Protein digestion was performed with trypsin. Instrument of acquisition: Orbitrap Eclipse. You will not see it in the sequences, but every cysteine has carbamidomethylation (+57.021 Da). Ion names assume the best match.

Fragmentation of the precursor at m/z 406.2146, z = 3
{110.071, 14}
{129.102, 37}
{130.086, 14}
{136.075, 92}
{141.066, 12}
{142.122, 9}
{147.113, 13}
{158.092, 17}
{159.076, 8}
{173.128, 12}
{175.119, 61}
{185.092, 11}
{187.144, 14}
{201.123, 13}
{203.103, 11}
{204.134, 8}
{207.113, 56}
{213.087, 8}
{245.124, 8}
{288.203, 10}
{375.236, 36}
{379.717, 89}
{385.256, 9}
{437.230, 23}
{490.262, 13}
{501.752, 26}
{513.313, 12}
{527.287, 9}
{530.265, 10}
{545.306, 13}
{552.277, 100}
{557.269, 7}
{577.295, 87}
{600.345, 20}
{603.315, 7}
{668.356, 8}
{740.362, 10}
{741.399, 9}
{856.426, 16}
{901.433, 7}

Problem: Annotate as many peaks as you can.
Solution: [(175.119, "y1 +R"), (288.203, "y2 +L"), (545.306, "y4 +EQ"), (379.717, "y6(2+) +GR"), (437.230, "y7(2+) +D"), (501.752, "y8(2+) +E"), (552.277, "y9(2+) +T"), (158.092, "y1-NH3"), (741.399, "y6-NH3"), (856.426, "y7-NH3"), (187.144, "a2")]

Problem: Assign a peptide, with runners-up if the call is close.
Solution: ITEDGREQLR
Posterior probability: 0.99
Other candidates: none found

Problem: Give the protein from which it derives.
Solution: Conserved protein (Rv1466, O53157), residues 100 to 109.